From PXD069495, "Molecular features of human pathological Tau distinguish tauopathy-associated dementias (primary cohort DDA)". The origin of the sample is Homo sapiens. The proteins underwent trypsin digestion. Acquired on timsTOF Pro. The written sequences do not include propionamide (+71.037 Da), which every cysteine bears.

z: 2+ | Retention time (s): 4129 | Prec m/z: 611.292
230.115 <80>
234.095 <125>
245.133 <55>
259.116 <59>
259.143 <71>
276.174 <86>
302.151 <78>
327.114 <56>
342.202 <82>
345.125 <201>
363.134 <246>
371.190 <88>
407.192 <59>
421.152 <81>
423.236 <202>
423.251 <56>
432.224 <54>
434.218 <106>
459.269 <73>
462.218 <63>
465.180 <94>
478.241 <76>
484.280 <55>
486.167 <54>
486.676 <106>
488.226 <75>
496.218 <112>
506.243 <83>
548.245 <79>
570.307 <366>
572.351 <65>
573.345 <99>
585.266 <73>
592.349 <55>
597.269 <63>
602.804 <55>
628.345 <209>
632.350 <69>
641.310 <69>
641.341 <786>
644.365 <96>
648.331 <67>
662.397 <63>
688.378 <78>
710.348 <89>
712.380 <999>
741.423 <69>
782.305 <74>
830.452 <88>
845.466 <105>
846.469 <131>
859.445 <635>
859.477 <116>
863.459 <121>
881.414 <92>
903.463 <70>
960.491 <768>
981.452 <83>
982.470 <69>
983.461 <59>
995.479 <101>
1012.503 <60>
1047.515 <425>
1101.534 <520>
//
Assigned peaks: 234.10 (a2); 259.14 (y2-NH3); 345.13 (b3-H2O); 363.13 (b3); 407.19 (internal STFA); 423.24 (y3); 570.31 (y4); 641.34 (y5); 712.38 (y6); 859.45 (y7); 960.49 (y8); 1047.52 (y9)
Top hit: CSTFAAFFTR
Posterior probability: 0.99
Formula: C56H80N14O15S
Cleavages seen: 7 of 9
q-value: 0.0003
Taxon: Homo sapiens
Measured neutral mass: 1220.569 Da
Specificity: one end was not made by the enzyme
Residues the ladder does not order: F8-R10